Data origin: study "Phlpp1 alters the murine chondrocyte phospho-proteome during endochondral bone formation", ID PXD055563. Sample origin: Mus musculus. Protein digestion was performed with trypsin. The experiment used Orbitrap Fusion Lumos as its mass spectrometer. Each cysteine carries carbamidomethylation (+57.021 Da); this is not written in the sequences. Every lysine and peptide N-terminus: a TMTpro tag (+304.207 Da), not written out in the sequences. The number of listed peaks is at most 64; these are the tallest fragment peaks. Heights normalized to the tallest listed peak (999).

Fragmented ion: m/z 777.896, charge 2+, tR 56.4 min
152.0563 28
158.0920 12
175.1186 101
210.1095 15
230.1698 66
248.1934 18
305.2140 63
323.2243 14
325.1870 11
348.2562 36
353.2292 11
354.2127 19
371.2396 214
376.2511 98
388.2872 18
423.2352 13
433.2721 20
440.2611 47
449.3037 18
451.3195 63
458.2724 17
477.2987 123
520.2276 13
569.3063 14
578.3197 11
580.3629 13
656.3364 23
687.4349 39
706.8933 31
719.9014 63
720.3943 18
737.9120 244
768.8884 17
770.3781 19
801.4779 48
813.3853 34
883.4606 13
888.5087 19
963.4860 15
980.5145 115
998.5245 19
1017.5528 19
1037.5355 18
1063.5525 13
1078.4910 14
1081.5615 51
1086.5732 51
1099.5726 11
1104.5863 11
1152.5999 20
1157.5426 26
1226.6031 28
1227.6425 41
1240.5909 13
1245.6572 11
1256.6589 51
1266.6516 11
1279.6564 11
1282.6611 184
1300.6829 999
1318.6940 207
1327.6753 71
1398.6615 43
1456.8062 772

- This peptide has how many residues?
  A total of 11 residues.

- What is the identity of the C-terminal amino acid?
  Arginine, written R.

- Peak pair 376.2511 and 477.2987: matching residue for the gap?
  The gap equals 101.0476 and corresponds to threonine (T), which has a residue mass of 101.0477.

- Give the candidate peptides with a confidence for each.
  ATPLNSES[+79.9663]PVR (99%)

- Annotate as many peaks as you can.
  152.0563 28 ?
158.0920 12 y1-NH3
175.1186 101 y1
210.1095 15 ?
230.1698 66 ?
248.1934 18 ?
305.2140 63 tag ion
323.2243 14 ?
325.1870 11 internal-PLN
348.2562 36 a1
353.2292 11 y3-H2O
354.2127 19 y3-NH3
371.2396 214 y3
376.2511 98 b1
388.2872 18 ?
423.2352 13 ?
433.2721 20 ?
440.2611 47 y4-H3PO4
449.3037 18 a2
451.3195 63 ?
458.2724 17 ?
477.2987 123 b2
520.2276 13 y4-H2O
569.3063 14 y5-H3PO4
578.3197 11 ?
580.3629 13 ?
656.3364 23 y6-H3PO4
687.4349 39 b4
706.8933 31 ?
719.9014 63 ?
720.3943 18 ?
737.9120 244 ?
768.8884 17 prec-H2O^2
770.3781 19 y7-H3PO4
801.4779 48 b5
813.3853 34 ?
883.4606 13 y8-H3PO4
888.5087 19 b6
963.4860 15 ?
980.5145 115 y9-H3PO4
998.5245 19 ?
1017.5528 19 b7
1037.5355 18 ?
1063.5525 13 ?
1078.4910 14 y9
1081.5615 51 y10-H3PO4
1086.5732 51 b8-H3PO4
1099.5726 11 ?
1104.5863 11 ?
1152.5999 20 ?
1157.5426 26 ?
1226.6031 28 ?
1227.6425 41 ?
1240.5909 13 ?
1245.6572 11 ?
1256.6589 51 ?
1266.6516 11 ?
1279.6564 11 ?
1282.6611 184 ?
1300.6829 999 ?
1318.6940 207 ?
1327.6753 71 ?
1398.6615 43 ?
1456.8062 772 ?

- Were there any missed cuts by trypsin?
  Zero.

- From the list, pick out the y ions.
  y1, y3 and y9.

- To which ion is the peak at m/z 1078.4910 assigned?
  m/z 1078.4910, ion y9, the last 9 residues (PLNSESPVR), charge 1+.